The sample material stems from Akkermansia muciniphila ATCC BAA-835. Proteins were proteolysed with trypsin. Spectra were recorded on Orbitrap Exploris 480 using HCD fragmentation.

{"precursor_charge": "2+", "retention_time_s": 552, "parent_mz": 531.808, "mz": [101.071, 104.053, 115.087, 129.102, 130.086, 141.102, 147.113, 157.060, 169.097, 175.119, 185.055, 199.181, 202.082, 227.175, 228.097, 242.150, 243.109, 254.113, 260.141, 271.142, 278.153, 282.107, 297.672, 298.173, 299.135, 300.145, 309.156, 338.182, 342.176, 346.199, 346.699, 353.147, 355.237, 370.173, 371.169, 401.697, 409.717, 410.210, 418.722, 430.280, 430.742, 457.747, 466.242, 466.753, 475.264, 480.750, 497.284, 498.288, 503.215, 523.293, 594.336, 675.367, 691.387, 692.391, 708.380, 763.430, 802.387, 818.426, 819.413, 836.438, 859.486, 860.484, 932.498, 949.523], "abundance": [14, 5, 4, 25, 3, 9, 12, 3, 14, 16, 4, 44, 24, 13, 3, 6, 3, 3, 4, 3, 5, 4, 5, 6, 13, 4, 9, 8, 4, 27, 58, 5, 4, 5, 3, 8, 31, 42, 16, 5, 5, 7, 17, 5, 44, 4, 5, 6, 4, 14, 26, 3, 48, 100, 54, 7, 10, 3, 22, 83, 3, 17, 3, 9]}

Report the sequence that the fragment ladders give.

The precursor has m/z 531.808 and charge 2+, which gives a neutral mass of 1061.601 Da.

The y series is read from the C-terminus and starts from water plus a proton (19.018):
y1 175.119: +156.101 = R
y2 338.182: +163.063 = Y
y3 466.242: +128.060 = Q
y4 594.336: +128.094 = K
y5 708.380: +114.044 = N
y6 836.438: +128.058 = Q
y7 949.523: +113.085 = L/I
Spacing between the final y ion and MH+: 113.09 = L/I

b series, reading in from the N-terminus, initial value a proton (1.007):
b2 227.175: +226.168 = a mass that would fit L/I + L/I
b3 355.237: +128.062 = Q

The matching peptide is LLQNKQYR; 1061.598 Da is its calculated mass. The masses do not tell L from I, so that choice is not read from the ladders.

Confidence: confident, 99%
Matched peaks: {"imm. Q": 101.071, "y1": 175.119, "a2": 199.181, "b2": 227.175, "int LQ": 242.150, "int QN": 243.109, "y4^2": 297.672, "y2": 338.182, "b3": 355.237, "y6-17^2": 410.210, "y6^2": 418.722, "y3": 466.242, "y7-17^2": 466.753, "y7^2": 475.264, "prec-17^2": 523.293, "y4": 594.336, "y5": 708.380, "y6-17": 819.413, "y6": 836.438, "y7-17": 932.498, "y7": 949.523}